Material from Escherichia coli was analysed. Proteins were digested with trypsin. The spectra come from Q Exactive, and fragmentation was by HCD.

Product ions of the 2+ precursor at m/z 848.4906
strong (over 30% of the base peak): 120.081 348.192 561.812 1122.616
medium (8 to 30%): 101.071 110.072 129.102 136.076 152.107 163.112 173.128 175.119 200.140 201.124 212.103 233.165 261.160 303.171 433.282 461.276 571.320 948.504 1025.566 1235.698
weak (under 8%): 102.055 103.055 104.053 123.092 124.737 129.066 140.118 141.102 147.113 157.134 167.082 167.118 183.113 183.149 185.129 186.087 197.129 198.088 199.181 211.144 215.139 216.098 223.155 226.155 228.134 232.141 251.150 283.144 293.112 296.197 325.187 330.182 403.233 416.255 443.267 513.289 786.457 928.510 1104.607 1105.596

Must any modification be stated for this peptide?
Yes. Modification entry: crotonylation on K9.

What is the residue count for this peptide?
It contains 14 residues.

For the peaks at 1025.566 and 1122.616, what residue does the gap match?
They sit 97.050 apart, and that matches proline (P) (residue mass 97.053).

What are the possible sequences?
SIFILPPSK[+68.0262]IELDR
Estimated confidence: 99%

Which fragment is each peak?
y1 +R = 175.119, y3 +LD = 403.233, y7 = 928.510, y8 +P = 1025.566, y8^2 = 513.289, y9 +P = 1122.616, y9^2 = 561.812, y10 +L = 1235.698, b2 +SI = 201.124, b3 +F = 348.192, b4 +I = 461.276, y9-18 = 1104.607, y9-17 = 1105.596, b2-18 = 183.113, b3-18 = 330.182, b4-18 = 443.267, a2 = 173.128, a4 = 433.282, int. LP-28 = 183.149, int. LP = 211.144, int. IF-28 = 233.165, int. IF = 261.160, imm E = 102.055, imm F = 120.081

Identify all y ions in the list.
y1, y3, y7, y8, y9 and y10.

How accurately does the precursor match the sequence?
theoretical_mz=848.4876; error=+3.5 ppm.

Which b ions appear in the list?
b2, b3 and b4.